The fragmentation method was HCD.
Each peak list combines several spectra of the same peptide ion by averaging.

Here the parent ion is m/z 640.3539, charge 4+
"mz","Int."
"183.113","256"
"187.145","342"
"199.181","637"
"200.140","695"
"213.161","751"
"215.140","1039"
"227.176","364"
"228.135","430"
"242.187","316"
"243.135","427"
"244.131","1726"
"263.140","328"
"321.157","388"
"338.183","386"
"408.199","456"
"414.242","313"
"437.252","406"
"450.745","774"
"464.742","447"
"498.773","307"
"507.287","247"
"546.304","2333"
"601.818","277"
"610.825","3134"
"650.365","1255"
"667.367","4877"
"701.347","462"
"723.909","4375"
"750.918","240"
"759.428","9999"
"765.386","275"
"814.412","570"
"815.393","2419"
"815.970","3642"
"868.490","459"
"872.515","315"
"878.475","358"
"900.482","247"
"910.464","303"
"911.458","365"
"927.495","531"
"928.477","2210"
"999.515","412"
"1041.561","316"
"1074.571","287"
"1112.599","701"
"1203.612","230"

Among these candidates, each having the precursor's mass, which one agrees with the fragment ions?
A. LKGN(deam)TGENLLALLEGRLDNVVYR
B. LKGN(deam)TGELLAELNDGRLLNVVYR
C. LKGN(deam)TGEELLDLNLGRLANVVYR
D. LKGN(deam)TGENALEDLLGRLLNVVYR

Answer: A
Tally of matched b and y ions: 20 for A, 8 for B, 6 for C and 10 for D.

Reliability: almost certain
Fragment annotation: 199.181 (int. LL-CO); 200.140 (int. NL-CO); 215.140 (int. LE-CO); 227.176 (int. LL); 228.135 (int. NL); 242.187 (b2); 243.135 (int. LE); 263.140 (int. VY); 321.157 (y2-NH3); 338.183 (y2); 408.199 (b8^2); 437.252 (y3); 464.742 (b9^2); 546.304 (y9^2); 601.818 (y10-H2O^2); 610.825 (y10^2); 650.365 (y5); 667.367 (y11^2); 701.347 (b7); 723.909 (y12^2); 750.918 (y13-NH3^2); 759.428 (y13^2); 765.386 (y6); 815.393 (b8); 815.970 (y14^2); 872.515 (y15^2); 878.475 (y7); 900.482 (a9); 910.464 (b9-H2O); 911.458 (b9-NH3); 928.477 (b9); 1041.561 (b10); 1074.571 (y9-NH3); 1112.599 (b11); 1203.612 (y10-NH3)